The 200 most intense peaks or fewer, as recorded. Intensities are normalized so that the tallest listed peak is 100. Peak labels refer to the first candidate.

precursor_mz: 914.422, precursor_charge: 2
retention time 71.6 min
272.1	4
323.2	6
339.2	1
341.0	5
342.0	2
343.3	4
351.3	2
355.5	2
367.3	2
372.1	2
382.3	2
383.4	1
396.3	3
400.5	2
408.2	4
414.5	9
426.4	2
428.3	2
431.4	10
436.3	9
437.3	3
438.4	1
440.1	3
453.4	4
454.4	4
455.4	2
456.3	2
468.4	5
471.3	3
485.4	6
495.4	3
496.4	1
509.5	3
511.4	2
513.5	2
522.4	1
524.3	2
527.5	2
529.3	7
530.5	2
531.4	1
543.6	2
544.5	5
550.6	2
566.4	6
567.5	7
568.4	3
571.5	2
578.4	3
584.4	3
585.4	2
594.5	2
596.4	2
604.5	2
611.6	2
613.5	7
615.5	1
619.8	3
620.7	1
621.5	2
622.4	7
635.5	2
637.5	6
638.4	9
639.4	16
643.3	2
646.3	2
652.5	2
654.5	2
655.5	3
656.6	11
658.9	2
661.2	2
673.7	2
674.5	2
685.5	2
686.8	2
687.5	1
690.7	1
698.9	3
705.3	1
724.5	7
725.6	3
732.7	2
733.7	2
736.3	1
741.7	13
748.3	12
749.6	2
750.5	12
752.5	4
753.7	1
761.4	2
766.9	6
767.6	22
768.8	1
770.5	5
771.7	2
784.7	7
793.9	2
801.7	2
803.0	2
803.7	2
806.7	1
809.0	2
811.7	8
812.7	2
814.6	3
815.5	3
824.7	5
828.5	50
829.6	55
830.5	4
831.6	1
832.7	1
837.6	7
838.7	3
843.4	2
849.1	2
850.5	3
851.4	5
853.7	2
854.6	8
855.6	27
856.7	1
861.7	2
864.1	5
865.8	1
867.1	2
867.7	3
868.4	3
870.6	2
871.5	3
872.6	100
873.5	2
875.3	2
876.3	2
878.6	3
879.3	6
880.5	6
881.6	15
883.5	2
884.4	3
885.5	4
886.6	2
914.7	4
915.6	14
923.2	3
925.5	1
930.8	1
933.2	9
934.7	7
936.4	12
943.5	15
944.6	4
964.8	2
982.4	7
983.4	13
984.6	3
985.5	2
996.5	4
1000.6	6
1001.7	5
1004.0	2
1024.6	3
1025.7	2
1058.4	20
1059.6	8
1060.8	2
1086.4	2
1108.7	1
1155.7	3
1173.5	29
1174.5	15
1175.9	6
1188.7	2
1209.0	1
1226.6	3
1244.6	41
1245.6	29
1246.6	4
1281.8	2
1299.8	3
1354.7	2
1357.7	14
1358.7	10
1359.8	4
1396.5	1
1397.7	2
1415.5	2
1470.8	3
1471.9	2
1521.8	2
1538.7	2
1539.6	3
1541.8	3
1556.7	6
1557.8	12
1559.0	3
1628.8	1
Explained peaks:
343.3  y3 +APR
414.5  y4 +A
529.3  y5 +D
828.5  y8 +PSD
943.5  y9 +D
1058.4  y10 +D
1173.5  y11 +D
1244.6  y12 +A
1357.7  y13 +L
1470.8  y14 +L
1557.8  y15 +S
471.3  b5
584.4  b6 +L
655.5  b7 +A
770.5  b8 +D
885.5  b9 +D
1000.6  b10 +D
1556.7  b16
1226.6  y12-H2O
453.4  b5-H2O
566.4  b6-H2O
567.5  b6-NH3
637.5  b7-H2O
638.4  b7-NH3
752.5  b8-H2O
530.5  y5 M+1
568.4  b6-NH3 M+1
753.7  b8-H2O M+1
886.6  b9 M+1
944.6  y9 M+1
1059.6  y10 M+1
1174.5  y11 M+1
1245.6  y12 M+1
1358.7  y13 M+1
1471.9  y14 M+1
1559.0  y15 M+1
Top hit: QAASLLADDDPSDDAAPR (99%)
PTMs: none | Formula: C74H118N22O32 | Theoretical neutral mass: 1826.8282 Da | Matched intensity: 32% | Cleavages seen: 12 of 17 | Order not fixed by the main ion series: Q1-A3, P11-D13, P17-R18

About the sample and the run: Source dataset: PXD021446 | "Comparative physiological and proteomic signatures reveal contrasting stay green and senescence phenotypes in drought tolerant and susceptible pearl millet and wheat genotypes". The study covers Triticum aestivum and [Pennisetum] glaucum subsp. monodii. Sample conditions: extract: total protein, SDS-PAGE pre-fractionated, in-gel tryptic digest. Digestion enzyme: trypsin. Note that the data were acquired on LTQ Orbitrap Elite with CID fragmentation. Fragments were measured at unit resolution, so match them within 0.5 m/z.